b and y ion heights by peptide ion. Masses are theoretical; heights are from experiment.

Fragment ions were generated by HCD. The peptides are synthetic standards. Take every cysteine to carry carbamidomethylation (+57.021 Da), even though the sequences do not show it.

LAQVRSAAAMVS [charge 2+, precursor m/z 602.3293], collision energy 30
BEGIN PEAKS
106.050;30 (y1+)
185.128;30 (b2+)
205.118;240 (y2+)
313.187;30 (b3+)
336.159;20 (y3+)
363.716;10 (b7++)
399.235;100 (b8++)
434.754;250 (b9++)
500.274;60 (b10++)
568.357;30 (b5+)
726.426;30 (b7+)
792.403;20 (y8+)
797.463;110 (b8+)
868.500;699 (b9+)
891.472;20 (y9+)
999.540;999 (b10+)
1019.530;20 (y10+)
1098.609;20 (b11+)
END PEAKS

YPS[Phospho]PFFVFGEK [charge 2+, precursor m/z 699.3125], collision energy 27
BEGIN PEAKS
147.113;140 (y1+)
261.123;260 (b2+)
276.155;20 (y2+)
333.177;140 (y3+)
428.122;430 (b3+)
480.245;230 (y4+)
485.755;120 (y8++)
579.314;160 (y5+)
617.781;999 (y10++)
672.243;30 (b5+)
726.382;240 (y6+)
819.311;50 (b6+)
873.451;100 (y7+)
918.380;50 (b7+)
970.503;679 (y8+)
1065.448;20 (b8+)
1122.470;20 (b9+)
1137.502;170 (y9+)
1234.554;40 (y10+)
1251.512;50 (b10+)
END PEAKS

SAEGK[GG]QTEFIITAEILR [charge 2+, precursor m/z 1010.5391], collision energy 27
BEGIN PEAKS
159.076;30 (b2+)
175.119;130 (y1+)
288.203;120 (y2+)
345.140;40 (b4+)
401.287;130 (y3+)
530.330;190 (y4+)
587.278;470 (b5+)
601.367;220 (y5+)
702.414;789 (y6+)
715.337;270 (b6+)
815.499;789 (y7+)
838.473;200 (y13++)
866.983;460 (y14++)
928.583;480 (y8+)
931.505;220 (y15++)
945.427;210 (b8+)
1075.651;669 (y9+)
1092.496;180 (b9+)
1204.694;500 (y10+)
1205.580;270 (b10+)
1305.741;999 (y11+)
1318.664;210 (b11+)
1419.711;60 (b12+)
1433.800;849 (y12+)
1619.791;40 (b14+)
1732.959;30 (y14+)
END PEAKS

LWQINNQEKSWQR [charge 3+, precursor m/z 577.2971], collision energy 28
BEGIN PEAKS
175.119;30 (y1+)
300.171;280 (b2+)
303.178;20 (y2+)
428.229;70 (b3+)
489.257;30 (y3+)
538.268;40 (y8++)
576.289;90 (y4+)
595.289;220 (y9++)
651.831;480 (y10++)
704.384;40 (y5+)
715.860;999 (y11++)
808.900;200 (y12++)
833.426;30 (y6+)
961.485;10 (y7+)
1075.528;10 (y8+)
1189.571;30 (y9+)
END PEAKS

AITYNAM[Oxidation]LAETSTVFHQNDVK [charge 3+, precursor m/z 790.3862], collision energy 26
BEGIN PEAKS
147.113;200 (y1+)
185.128;400 (b2+)
246.181;333 (y2+)
286.176;200 (b3+)
634.320;200 (b6+)
638.320;133 (y11++)
702.841;200 (y12++)
738.360;400 (y13++)
740.369;266 (y6+)
794.902;266 (y14++)
868.420;400 (y15++)
887.437;133 (y7+)
903.938;400 (y16++)
960.960;999 (y17++)
1042.491;533 (y18++)
1093.015;733 (y19++)
1404.675;67 (y12+)
END PEAKS

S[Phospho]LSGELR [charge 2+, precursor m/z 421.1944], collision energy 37
BEGIN PEAKS
175.119;619 (y1+)
281.090;40 (b2+)
288.203;999 (y2+)
417.246;260 (y3+)
474.267;470 (y4+)
561.299;729 (y5+)
674.383;50 (y6+)
END PEAKS

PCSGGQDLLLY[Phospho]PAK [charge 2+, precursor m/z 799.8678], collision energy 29
BEGIN PEAKS
147.113;330 (y1+)
218.150;60 (y2+)
258.091;509 (b2+)
315.203;999 (y3+)
345.123;120 (b3+)
459.166;70 (b5+)
558.232;460 (y4+)
587.224;90 (b6+)
671.316;450 (y5+)
702.251;210 (b7+)
751.341;100 (y13++)
784.400;310 (y6+)
815.335;120 (b8+)
897.485;210 (y7+)
928.419;190 (b9+)
1012.511;290 (y8+)
1041.503;260 (b10+)
1197.592;90 (y10+)
1254.613;320 (y11+)
1284.533;320 (b11+)
1341.645;599 (y12+)
END PEAKS

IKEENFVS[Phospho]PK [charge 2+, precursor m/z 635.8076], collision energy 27
BEGIN PEAKS
147.113;40 (y1+)
242.186;500 (b2+)
244.166;460 (y2+)
371.229;160 (b3+)
411.164;250 (y3+)
500.271;60 (b4+)
510.232;70 (y4+)
579.266;819 (y9++)
614.314;50 (b5+)
657.301;80 (y5+)
771.344;150 (y6+)
860.451;130 (b7+)
900.386;160 (y7+)
1029.429;999 (y8+)
1157.524;60 (y9+)
END PEAKS

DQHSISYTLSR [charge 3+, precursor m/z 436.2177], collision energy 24
BEGIN PEAKS
175.119;90 (y1+)
188.121;30 (y3++)
238.645;100 (y4++)
244.093;30 (b2+)
262.151;380 (y2+)
320.177;70 (y5++)
334.654;80 (b6++)
375.235;689 (y3+)
381.152;90 (b3+)
416.185;20 (b7++)
466.709;50 (b8++)
468.184;140 (b4+)
476.283;999 (y4+)
532.280;20 (y9++)
581.268;120 (b5+)
639.346;280 (y5+)
668.300;250 (b6+)
726.378;140 (y6+)
831.363;40 (b7+)
932.411;20 (b8+)
END PEAKS

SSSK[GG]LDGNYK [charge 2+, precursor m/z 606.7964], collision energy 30
BEGIN PEAKS
147.113;260 (y1+)
175.071;180 (b2+)
310.176;160 (y2+)
424.219;40 (y3+)
476.248;110 (y7++)
481.241;430 (y4+)
504.241;80 (b4+)
519.764;500 (y8++)
563.280;140 (y9++)
596.267;719 (y5+)
617.325;110 (b5+)
709.352;999 (y6+)
732.352;60 (b6+)
903.417;50 (b8+)
951.489;230 (y7+)
1038.521;310 (y8+)
END PEAKS

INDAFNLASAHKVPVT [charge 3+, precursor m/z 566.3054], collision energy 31
BEGIN PEAKS
110.071;20 (imm H)
120.066;90 (y1+)
219.134;40 (y2+)
228.134;400 (b2+)
316.187;999 (y3+)
340.708;30 (y6++)
343.161;230 (b3+)
376.227;20 (y7++)
414.198;60 (b4+)
415.255;80 (y4+)
419.743;40 (y8++)
455.261;60 (y9++)
511.803;70 (y10++)
543.350;90 (y5+)
561.267;80 (b5+)
568.825;250 (y11++)
642.359;360 (y12++)
675.310;120 (b6+)
677.878;170 (y13++)
680.409;120 (y6+)
735.391;380 (y14++)
751.446;40 (y7+)
788.394;20 (b7+)
789.425;10 (b15++)
792.412;450 (y15++)
838.478;130 (y8+)
909.515;160 (y9+)
1022.599;50 (y10+)
1136.642;80 (y11+)
1283.711;20 (y12+)
END PEAKS

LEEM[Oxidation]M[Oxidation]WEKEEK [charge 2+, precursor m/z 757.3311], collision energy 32
BEGIN PEAKS
147.113;500 (y1+)
243.134;999 (b2+)
276.155;589 (y2+)
372.177;210 (b3+)
405.198;300 (y3+)
498.229;360 (y7++)
519.212;100 (b4+)
533.293;709 (y4+)
571.746;180 (y8++)
636.268;320 (y9++)
662.336;450 (y5+)
700.789;210 (y10++)
848.415;370 (y6+)
995.450;270 (y7+)
1142.486;90 (y8+)
1238.507;140 (b9+)
1271.528;130 (y9+)
END PEAKS